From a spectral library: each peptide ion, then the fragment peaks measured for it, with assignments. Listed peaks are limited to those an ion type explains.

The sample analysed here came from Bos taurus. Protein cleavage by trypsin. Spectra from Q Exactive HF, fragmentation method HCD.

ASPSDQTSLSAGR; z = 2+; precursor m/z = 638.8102
<pre>
300.1193, int 45 <int(PSD)>
390.2073, int 43 <y4>
428.1748, int 55 <int(PSDQ)>
559.7767, int 100 <y11^2>
590.3297, int 53 <y6>
691.3716, int 50 <y7>
819.4336, int 41 <y8>
934.4562, int 70 <y9>
1021.4813, int 67 <y10>
</pre>
Chance of being right: 99%